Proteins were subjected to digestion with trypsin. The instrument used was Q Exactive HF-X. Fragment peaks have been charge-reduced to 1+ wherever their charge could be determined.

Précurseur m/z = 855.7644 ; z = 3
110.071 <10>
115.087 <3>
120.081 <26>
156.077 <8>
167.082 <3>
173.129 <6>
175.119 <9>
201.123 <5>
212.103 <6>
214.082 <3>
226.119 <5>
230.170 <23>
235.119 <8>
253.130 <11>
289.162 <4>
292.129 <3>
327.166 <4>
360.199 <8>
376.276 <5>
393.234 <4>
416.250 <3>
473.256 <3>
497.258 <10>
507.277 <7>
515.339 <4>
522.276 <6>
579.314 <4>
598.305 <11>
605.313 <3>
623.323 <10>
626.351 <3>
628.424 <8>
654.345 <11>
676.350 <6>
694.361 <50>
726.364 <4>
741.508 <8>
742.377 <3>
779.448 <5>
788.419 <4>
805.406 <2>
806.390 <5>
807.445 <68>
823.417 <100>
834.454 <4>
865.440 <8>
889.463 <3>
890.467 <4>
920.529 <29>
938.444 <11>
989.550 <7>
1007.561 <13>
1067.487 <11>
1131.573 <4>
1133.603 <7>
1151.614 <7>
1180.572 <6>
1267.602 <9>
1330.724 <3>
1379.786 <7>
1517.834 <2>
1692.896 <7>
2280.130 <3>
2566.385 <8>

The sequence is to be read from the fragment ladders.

Precursor neutral mass is 2564.271 Da (m/z 855.7644, charge state 3+).

y series, C-terminal residue first, counted from water plus a proton (19.018):
y1 175.119: +156.101 = R
y2 289.162: +114.043 = N
y3 360.199: +71.037 = A
y4 497.258: +137.059 = H
y5 598.305: +101.047 = T
y6 726.364: +128.059 = Q
y7 823.417: +97.053 = P
y8 938.444: +115.027 = D
y9 1067.487: +129.043 = E
y10 1180.572: +113.085 = L/I
y11 1267.602: +87.030 = S
Delta mass, final y ion to intact peptide (MH+): 1297.68 = a gap (residues unknown)

b series | from N-terminus | start H+ (1.007):
b1 393.234: +392.227 = Y with the terminal +229.16
b2 522.276: +129.042 = E
b3 623.323: +101.047 = T
b4 694.361: +71.038 = A
b5 807.445: +113.084 = L/I
b6 920.529: +113.084 = L/I
b7 1007.561: +87.032 = S
b9 1151.614: +144.053 = a gap that fits G + S (order open)

Joining the ladders at b 1151.614 and y 1267.602: 147.07 = F

These steps get as far as (tmt)-YETALLS<144.053>FSLEDPQTHANR, leaving the gaps open. L is written for L/I.

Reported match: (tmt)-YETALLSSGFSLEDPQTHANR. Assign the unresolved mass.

- SG: calculated 144.053, observed 144.053
Whole peptide: calculated 2564.271 Da, measured 2564.271.

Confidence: 0.99
Peaks accounted for: 175.119 = y1, 289.162 = y2, 360.199 = y3, 497.258 = y4, 598.305 = y5, 726.364 = y6, 823.417 = y7, 938.444 = y8, 1067.487 = y9, 1180.572 = y10, 1267.602 = y11, 393.234 = b1, 522.276 = b2, 623.323 = b3, 694.361 = b4, 807.445 = b5, 920.529 = b6, 1007.561 = b7, 1151.614 = b9, 805.406 = y7-H2O, 806.390 = y7-NH3, 605.313 = b3-H2O, 676.350 = b4-H2O, 989.550 = b7-H2O, 1133.603 = b9-H2O, 779.448 = a5, 173.129 = int. LS-CO, 201.123 = int. LS, 226.119 = int. PQ, 292.129 = int. SGF, 327.166 = int. PQT, 110.071 = Imm-H, 120.081 = Imm-F, 230.170 = tag ion